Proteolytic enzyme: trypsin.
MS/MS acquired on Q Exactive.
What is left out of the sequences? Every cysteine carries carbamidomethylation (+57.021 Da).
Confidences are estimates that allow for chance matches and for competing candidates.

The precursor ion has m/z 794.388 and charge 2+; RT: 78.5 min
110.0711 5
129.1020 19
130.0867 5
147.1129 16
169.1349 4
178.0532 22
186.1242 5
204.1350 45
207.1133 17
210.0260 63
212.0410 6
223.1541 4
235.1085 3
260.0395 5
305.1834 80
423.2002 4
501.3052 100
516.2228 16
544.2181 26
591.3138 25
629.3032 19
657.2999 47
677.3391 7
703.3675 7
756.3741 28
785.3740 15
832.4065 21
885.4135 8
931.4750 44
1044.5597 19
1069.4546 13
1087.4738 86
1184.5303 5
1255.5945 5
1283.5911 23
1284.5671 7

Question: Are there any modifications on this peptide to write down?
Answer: None.

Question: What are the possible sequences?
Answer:
- SFGDHLVESDPVTGK	99%

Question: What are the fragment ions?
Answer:
- immonium H, 110.0711
- y1-H2O, 129.1020
- y1-NH3, 130.0867
- y1, 147.1129
- y2-H2O, 186.1242
- y2, 204.1350
- a2, 207.1133
- b2, 235.1085
- y3, 305.1834
- internal-GDHL, 423.2002
- y5, 501.3052
- a5, 516.2228
- b5, 544.2181
- y11++, 591.3138
- a6, 629.3032
- b6, 657.2999
- y13++, 677.3391
- y7, 703.3675
- b7, 756.3741
- y8, 832.4065
- b8, 885.4135
- y9, 931.4750
- y10, 1044.5597
- b10-H2O, 1069.4546
- b10, 1087.4738
- b11, 1184.5303
- a12, 1255.5945
- b12, 1283.5911

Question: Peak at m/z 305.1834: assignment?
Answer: m/z 305.1834 = y3; the last 3 residues (TGK), charge 1+.

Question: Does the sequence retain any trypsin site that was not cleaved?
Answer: No missed sites.